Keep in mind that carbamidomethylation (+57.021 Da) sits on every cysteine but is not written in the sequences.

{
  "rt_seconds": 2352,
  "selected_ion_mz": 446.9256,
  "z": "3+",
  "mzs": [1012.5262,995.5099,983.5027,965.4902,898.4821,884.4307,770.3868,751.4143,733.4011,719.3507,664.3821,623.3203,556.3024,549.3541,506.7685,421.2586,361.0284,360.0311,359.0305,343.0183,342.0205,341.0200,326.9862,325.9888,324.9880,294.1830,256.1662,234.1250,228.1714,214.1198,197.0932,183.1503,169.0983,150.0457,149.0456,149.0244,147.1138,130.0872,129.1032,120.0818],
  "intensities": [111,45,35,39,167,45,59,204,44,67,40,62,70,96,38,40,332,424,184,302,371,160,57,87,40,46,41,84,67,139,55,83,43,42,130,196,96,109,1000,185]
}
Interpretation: VKVNFSDRVFK
Assignment confidence: 99%
Mods: none
Monoisotopic mass: 1337.7456 Da
Mass error: +7.0 ppm
Protein's organism: Homo sapiens
Stretches of unproven order: V1-K2, R8-V9
Ion assignments: y1 = 147.1138; y2 = 294.1830; y4 = 549.3541; y5 = 664.3821; y6 = 751.4143; y7 = 898.4821; y8 = 1012.5262; y8 2+ = 506.7685; y9 2+ = 556.3024; b2 = 228.1714; y1-H2O = 129.1032; y1-NH3 = 130.0872; y6-H2O = 733.4011; y8-NH3 = 995.5099; imm(F) = 120.0818

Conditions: The sample originates from Homo sapiens. Peptides were generated by digestion with trypsin. Fragmentation method: HCD.